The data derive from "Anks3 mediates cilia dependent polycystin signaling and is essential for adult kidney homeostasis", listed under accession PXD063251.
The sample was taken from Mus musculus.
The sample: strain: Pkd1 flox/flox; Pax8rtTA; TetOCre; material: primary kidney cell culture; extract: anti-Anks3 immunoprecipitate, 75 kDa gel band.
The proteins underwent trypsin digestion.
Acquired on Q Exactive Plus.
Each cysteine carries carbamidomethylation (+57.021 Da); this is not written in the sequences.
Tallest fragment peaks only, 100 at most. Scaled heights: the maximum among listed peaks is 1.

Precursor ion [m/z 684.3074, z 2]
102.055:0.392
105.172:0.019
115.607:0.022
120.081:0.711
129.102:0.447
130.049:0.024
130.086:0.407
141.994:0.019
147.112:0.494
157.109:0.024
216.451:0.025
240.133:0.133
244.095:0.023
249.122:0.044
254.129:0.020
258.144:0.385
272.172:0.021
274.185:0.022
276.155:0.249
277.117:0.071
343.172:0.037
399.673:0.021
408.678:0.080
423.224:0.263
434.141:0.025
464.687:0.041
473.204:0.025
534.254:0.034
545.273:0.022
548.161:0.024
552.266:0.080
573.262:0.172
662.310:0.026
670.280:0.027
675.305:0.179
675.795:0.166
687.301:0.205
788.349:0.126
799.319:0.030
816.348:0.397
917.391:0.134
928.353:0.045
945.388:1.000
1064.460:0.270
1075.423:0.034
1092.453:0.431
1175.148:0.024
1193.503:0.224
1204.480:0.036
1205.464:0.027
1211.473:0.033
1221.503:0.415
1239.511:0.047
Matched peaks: [(102.055, "imm(E)"), (120.081, "imm(F)"), (129.102, "y1-H2O"), (130.086, "y1-NH3"), (147.112, "y1"), (244.095, "int. EN"), (249.122, "int. EF-CO"), (258.144, "y2-H2O"), (276.155, "y2"), (277.117, "int. EF"), (343.172, "b3"), (399.673, "b7-H2O^2+"), (408.678, "b7^2+"), (423.224, "y3"), (464.687, "b8-NH3^2+"), (473.204, "b8^2+"), (534.254, "y4-H2O"), (552.266, "y4"), (573.262, "b5"), (670.280, "b6-NH3"), (675.305, "precursor-H2O^2+"), (675.795, "precursor-NH3^2+"), (687.301, "b6"), (788.349, "a7"), (799.319, "b7-NH3"), (816.348, "b7"), (917.391, "a8"), (945.388, "b8"), (1064.460, "a9"), (1075.423, "b9-NH3"), (1092.453, "b9"), (1193.503, "y10-H2O"), (1204.480, "b10-NH3"), (1221.503, "b10")]
Ranked matches: {"RGETENEEFEK": "very strong, 99%"}
Formula: C56H86N16O24
Calculated monoisotopic mass: 1366.6001 Da
Cleavages seen: 7 of 10
Protein: Caldesmon 1 (Cald1, E9QA15)